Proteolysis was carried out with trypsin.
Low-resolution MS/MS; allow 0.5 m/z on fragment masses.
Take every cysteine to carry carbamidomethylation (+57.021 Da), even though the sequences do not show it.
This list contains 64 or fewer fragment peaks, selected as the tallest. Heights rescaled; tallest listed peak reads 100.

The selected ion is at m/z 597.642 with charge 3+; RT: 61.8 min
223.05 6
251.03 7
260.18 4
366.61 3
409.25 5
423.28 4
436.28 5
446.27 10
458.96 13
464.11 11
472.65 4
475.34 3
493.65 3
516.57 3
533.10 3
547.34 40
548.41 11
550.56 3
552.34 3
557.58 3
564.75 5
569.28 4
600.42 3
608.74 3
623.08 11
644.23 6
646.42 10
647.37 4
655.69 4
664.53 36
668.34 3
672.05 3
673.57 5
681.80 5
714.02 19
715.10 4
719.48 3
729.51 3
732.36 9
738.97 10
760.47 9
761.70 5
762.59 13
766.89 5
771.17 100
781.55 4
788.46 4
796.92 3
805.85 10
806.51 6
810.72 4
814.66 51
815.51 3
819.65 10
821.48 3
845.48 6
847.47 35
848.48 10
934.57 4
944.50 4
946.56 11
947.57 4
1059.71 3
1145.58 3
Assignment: YSNVMHIVSNVTGQ(deam)LK
How sure: good, 95%
PTMs: deamidation on Q14 | Chemical formula: C78H127N21O25S | Calculated monoisotopic mass: 1789.9033 Da | Share of listed intensity explained: 70% | Bonds covered: 12 of 15 | Stretches of unproven order: M5-H6, G13-Q14, L15-K16
Ions assigned: 771.17 -> y14++; 814.66 -> y15++; 547.34 -> y5; 664.53 -> y12++; 847.47 -> y8; 714.02 -> y13++; 548.41 -> y5 13C; 946.56 -> y9; 623.08 -> b11++; 464.11 -> b4 or b8-H2O++; 848.48 -> y8 13C; 805.85 -> y15-NH3++ or y15-H2O++; 446.27 -> y4; 646.42 -> y6; 732.36 -> b6; 760.47 -> y7; 223.05 -> a2; 845.48 -> b7; 436.28 -> a4; 673.57 -> b12++; 260.18 -> y2; 947.57 -> y9 13C; 647.37 -> y6 13C; 944.50 -> b8; 423.28 -> b7++; 1059.71 -> y10; 1145.58 -> b10